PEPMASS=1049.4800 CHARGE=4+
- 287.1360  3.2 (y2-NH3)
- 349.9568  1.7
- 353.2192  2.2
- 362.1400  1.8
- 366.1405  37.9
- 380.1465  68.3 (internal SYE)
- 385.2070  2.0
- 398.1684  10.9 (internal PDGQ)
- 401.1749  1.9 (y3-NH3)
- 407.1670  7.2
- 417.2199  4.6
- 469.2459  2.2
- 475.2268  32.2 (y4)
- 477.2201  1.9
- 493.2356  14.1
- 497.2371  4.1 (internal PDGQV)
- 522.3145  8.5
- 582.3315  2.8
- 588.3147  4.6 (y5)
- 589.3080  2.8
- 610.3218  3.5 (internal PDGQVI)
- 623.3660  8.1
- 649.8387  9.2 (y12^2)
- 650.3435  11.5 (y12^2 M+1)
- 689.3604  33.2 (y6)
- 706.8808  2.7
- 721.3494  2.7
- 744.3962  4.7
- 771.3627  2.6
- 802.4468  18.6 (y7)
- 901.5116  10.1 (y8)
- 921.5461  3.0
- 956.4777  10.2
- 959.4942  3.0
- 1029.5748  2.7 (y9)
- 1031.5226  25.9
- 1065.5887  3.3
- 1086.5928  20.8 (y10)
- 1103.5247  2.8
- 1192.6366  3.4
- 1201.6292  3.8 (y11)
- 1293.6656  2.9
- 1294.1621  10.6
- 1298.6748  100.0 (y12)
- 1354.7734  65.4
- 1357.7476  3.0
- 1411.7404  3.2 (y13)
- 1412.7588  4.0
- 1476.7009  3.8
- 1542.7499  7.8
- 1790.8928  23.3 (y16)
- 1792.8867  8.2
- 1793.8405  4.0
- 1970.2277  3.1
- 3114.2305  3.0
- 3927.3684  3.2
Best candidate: C[+57.0215]YVALDFENEMATAASSSSLEKSYELPDGQVITIGNER
Conf.: 0.90
Modifications: carbamidomethylation on C1 | Calculated monoisotopic mass: 4193.9409 Da | Explained intensity: 57% | Bonds covered: 11 of 37 | Precursor neutral mass: 4193.891 Da | Residues the ladder does not order: C1-K22, S23-E25, G35-R38

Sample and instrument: Sampled organism(s): Homo sapiens. The sample: material: colon mucosa biopsy (sigmoid); clinical group: healthy control; method: nanoLC C18, Q Exactive Plus, positive DDA, label-free. The fragmentation method was HCD.